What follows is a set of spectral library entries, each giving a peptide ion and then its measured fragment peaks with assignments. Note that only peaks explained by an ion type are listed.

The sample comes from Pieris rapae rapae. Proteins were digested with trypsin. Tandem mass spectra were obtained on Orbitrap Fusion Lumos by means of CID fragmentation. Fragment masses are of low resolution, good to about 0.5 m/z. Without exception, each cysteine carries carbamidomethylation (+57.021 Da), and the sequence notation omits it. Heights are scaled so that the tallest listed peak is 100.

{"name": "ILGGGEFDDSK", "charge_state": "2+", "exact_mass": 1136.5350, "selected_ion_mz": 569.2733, "mz_values": [912.21, 911.25, 904.44, 797.41, 789.31, 560.24, 456.32, 227.11, 199.14], "intensity_values": [48, 100, 9, 6, 7, 52, 16, 19, 26], "assignment": ["y9 13C", "y9", "b9", "y7", "b8", "p-H2O(2+)", "y9(2+)", "b2", "a2"]}
How sure: secure, 99%

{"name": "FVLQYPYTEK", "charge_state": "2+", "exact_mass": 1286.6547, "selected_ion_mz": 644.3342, "mz_values": [1141.42, 1042.34, 1041.35, 1024.48, 928.28, 911.32, 801.29, 800.30, 637.25, 635.01, 623.20, 523.08, 521.40, 488.13, 360.23, 247.02, 219.10], "intensity_values": [8, 33, 87, 5, 35, 15, 38, 100, 59, 14, 13, 9, 95, 20, 20, 45, 29], "assignment": ["b9", "y8 13C", "y8", "y8-NH3", "y7", "b7", "y6 13C", "y6", "y5", "p-H2O(2+)", "a5", "y4-NH3", "y8(2+)", "b4", "b3", "b2", "a2"]}
How sure: secure, 99%